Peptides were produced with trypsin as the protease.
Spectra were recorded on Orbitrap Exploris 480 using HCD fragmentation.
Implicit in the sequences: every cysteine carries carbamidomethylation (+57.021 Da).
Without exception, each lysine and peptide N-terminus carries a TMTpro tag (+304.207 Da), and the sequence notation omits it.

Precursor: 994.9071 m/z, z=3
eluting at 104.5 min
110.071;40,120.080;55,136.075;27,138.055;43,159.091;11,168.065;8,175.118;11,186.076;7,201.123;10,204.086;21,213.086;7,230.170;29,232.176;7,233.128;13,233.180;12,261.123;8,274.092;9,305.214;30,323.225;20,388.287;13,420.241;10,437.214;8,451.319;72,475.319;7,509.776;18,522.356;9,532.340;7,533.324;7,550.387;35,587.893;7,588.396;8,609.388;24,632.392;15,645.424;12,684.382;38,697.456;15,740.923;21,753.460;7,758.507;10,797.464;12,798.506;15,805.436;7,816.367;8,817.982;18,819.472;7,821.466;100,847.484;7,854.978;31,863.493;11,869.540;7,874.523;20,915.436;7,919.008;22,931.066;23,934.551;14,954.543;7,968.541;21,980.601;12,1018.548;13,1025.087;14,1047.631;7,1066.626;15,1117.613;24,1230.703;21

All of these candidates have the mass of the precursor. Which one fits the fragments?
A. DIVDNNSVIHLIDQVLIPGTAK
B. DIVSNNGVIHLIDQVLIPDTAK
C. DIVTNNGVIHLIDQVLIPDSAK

C, which is DIVTNNGVIHLIDQVLIPDSAK. Matching b and y ions: 6 for A, 5 for B and 20 for C.

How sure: very strong, 99%
Matched peaks: 110.071 immonium H; 201.123 internal VT; 213.086 internal PD; 305.214 whole tag; 420.241 b1; 451.319 y1; 522.356 y2; 533.324 b2; 609.388 y3; 632.392 b3; 684.382 b10(2+); 740.923 b11(2+); 797.464 b12(2+); 821.466 y5; 847.484 b5; 854.978 b13(2+); 919.008 b14(2+); 934.551 y6; 968.541 b15(2+); 1018.548 b7; 1025.087 b16(2+); 1047.631 y7; 1117.613 b8; 1230.703 b9